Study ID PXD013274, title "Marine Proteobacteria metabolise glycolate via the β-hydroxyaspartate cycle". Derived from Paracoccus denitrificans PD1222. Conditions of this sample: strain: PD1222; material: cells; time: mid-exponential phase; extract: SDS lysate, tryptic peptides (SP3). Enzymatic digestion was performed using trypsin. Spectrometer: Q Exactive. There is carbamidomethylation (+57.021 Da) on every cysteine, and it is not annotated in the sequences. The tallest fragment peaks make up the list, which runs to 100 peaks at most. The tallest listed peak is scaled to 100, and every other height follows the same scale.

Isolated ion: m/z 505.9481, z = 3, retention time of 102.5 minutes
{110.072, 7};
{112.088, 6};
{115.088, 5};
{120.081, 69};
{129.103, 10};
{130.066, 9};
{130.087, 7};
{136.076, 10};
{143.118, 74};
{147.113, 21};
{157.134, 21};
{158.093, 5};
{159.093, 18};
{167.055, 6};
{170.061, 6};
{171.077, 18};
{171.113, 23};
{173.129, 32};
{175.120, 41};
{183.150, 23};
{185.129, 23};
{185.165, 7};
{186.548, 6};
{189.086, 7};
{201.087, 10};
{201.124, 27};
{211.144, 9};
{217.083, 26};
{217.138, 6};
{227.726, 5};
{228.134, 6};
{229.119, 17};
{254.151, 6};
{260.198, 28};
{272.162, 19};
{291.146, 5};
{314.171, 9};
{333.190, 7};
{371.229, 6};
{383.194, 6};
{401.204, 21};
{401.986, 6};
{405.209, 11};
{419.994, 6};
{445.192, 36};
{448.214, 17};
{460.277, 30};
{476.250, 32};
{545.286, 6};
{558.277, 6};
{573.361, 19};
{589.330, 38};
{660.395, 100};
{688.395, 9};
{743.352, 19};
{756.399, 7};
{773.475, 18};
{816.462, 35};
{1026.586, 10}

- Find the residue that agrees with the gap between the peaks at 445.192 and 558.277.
  The residue matching the gap of 113.085 is leucine or isoleucine (L/I), residue mass 113.084.

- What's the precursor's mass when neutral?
  The calculation (m/z − 1.00728) × 3 returns 1514.822 Da.

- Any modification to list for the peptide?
  None.

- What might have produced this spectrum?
  TDIDLNALSLAELK
Conf.: high

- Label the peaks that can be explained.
  129.103 = y1-H2O, 130.087 = y1-NH3, 147.113 = y1, 189.086 = a2, 217.083 = b2, 254.151 = ALS-H2O internal, 260.198 = y2, 272.162 = ALS internal, 314.171 = LAE internal, 371.229 = y3-H2O, 401.204 = SLAE internal, 445.192 = b4, 460.277 = y4, 558.277 = b5, 573.361 = y5, 660.395 = y6, 743.352 = b7, 773.475 = y7

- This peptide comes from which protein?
  Histone family protein nucleoid-structuring protein H-NS (Pden_3156, A1B6U3), residues 2 to 15 (shared; other genes: 2).

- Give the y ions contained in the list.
  y1, y2, y4, y5, y6 and y7.

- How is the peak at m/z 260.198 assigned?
  The signal at m/z 260.198 corresponds to y2, namely the last 2 residues (LK), charge 1+.